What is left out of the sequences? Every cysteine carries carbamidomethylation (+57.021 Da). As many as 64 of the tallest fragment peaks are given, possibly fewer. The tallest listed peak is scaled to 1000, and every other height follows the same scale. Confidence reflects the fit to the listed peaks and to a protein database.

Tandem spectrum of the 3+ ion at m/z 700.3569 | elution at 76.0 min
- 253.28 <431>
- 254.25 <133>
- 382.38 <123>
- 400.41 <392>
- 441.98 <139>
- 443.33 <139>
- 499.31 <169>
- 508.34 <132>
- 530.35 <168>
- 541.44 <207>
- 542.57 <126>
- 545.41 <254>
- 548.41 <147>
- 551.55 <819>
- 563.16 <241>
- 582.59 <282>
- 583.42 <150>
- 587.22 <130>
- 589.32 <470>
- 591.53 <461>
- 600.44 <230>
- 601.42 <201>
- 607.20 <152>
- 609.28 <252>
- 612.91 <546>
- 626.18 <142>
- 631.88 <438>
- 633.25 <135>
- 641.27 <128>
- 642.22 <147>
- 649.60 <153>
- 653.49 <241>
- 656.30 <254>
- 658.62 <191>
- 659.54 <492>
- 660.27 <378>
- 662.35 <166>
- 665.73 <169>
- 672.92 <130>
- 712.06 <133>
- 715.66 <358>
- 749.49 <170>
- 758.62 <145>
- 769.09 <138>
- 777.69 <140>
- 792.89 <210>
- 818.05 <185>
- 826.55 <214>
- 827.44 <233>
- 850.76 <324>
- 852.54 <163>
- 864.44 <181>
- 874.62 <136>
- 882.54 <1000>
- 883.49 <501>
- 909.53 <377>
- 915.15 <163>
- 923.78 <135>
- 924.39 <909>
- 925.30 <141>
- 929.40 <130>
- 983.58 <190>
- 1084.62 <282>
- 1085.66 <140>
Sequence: DHFYNPKLTTPSLHIAGTS (very likely, 90%)
Modified residues: none | Chemical formula: C95H143N25O29 | Precursor error: +0.2 ppm | Explained intensity: 53% | Bond coverage: 12 of 18 | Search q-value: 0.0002 | Protein's organism: Schizosaccharomyces pombe | Order not shown by the fragments: P6-L8, P11-H14, T18-S19
Fragment ions: 882.54 -> y9; 441.98 -> y9^2; 983.58 -> y10; 1084.62 -> y11; 712.06 -> y14^2; 769.09 -> y15^2; 850.76 -> y16^2; 924.39 -> y17^2; 662.35 -> y18^3; 253.28 -> b2; 400.41 -> b3; 563.16 -> b4; 508.34 -> b8^2; 609.28 -> b10^2; 826.55 -> b14^2; 551.55 -> b14^3; 589.32 -> b15^3; 612.91 -> b16^3; 631.88 -> b17^3; 660.27 -> b5-17; 909.53 -> b16-18^2; 883.49 -> y9 13C; 1085.66 -> y11 13C

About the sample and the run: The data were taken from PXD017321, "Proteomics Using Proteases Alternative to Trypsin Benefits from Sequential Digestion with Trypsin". In terms of species, the sample is from Schizosaccharomyces pombe OY26. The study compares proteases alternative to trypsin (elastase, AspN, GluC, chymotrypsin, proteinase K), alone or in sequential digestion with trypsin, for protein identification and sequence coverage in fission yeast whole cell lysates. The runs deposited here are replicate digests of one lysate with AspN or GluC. Conditions of this sample: strain: oy26; material: whole cell lysate; extract: in-gel digest with AspN. Digestion of the proteins employed Asp-N. The peptide ions were fragmented by CID; the mass spectrometer was LTQ Orbitrap Elite. Fragments were measured at unit resolution, so match them within 0.5 m/z.